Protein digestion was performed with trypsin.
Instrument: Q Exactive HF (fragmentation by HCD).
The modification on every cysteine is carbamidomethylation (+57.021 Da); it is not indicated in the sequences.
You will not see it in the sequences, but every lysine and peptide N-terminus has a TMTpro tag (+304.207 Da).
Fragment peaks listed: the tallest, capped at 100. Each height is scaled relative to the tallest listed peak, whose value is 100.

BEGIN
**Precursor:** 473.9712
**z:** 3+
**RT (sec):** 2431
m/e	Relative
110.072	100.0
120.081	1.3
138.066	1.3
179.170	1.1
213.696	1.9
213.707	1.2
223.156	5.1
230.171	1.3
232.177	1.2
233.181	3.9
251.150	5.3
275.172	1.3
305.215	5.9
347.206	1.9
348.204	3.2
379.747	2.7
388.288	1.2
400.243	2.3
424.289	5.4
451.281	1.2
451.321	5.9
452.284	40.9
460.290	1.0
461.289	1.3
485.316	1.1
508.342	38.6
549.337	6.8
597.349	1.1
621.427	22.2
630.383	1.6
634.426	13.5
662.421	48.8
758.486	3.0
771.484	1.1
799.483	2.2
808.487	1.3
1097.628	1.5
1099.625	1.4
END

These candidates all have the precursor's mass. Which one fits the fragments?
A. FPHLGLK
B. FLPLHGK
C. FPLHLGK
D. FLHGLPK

Option C, FPLHLGK.

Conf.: high, 99%
Explained peaks:
y1 +K	451.32
y2 +G	508.34
y3 +L	621.43
y4 +H	758.49
y4²⁺	379.75
b1 +F	452.28
b2 +P	549.34
b3 +L	662.42
b4 +H	799.48
b4²⁺	400.24
a1	424.29
a3	634.43
a4	771.48
internal-LH-CO	223.16
internal-LH	251.15
internal-PLH	348.20
internal-PLHL	461.29
imm(H)	110.07
imm(F)	120.08
tag ion	305.22